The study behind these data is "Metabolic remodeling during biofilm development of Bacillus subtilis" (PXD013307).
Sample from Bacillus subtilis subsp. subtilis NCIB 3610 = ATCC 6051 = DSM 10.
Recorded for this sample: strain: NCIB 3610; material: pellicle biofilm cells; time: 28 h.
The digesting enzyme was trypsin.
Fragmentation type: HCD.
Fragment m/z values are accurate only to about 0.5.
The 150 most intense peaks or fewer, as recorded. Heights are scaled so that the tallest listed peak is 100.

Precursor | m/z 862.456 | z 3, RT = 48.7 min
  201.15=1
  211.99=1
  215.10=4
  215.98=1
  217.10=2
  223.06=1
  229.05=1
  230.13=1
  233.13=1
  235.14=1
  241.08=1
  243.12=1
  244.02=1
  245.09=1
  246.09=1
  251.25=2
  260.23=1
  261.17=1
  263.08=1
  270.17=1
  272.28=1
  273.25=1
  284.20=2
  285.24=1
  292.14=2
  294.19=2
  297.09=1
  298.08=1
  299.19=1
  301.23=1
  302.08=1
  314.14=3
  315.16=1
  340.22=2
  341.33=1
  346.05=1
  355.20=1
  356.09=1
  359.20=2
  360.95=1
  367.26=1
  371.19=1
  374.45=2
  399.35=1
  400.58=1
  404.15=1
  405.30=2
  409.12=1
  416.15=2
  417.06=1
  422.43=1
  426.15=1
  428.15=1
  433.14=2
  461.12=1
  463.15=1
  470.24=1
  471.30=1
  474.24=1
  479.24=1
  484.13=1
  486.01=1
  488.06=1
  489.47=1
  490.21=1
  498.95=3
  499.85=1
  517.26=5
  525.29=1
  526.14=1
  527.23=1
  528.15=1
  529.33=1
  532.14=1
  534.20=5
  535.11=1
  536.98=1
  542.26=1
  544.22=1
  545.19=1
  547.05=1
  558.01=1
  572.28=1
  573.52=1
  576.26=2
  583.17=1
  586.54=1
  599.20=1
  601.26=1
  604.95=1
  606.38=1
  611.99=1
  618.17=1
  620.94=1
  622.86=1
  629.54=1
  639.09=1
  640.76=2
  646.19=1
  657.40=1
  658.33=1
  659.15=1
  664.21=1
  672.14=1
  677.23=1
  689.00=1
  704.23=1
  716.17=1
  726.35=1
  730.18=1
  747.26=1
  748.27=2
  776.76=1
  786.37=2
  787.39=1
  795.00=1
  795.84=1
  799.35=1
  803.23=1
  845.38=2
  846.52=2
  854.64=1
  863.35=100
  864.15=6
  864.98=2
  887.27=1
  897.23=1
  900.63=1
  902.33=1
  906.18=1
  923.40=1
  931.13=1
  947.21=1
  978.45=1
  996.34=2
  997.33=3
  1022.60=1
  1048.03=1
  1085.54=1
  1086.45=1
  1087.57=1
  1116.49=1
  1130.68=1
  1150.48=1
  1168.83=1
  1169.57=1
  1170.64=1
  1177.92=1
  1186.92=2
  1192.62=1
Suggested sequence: TISYVEAHGTGTSLGDPIEIQGLVK (confidence 0.90)
Modified residues: none | Molecular formula: C114H185N29O39 | Intensity explained: 8% | Backbone bonds with an ion: 11 of 24 | Stretches of unproven order: T1-I2, Y4-E6, A7-G11, T12-D16, P17-I18, V24-K25
Matched peaks: b2 215.10, y2 246.09, b3 302.08, y3 359.20, y4 416.15, y9^2+ 498.95, y5 544.22, y6 657.40, y7 786.37, y7 iso1 787.39, b18^2+ 900.63, y19^2+ 947.21, y9 996.34, b21^2+ 1085.54, b11 1116.49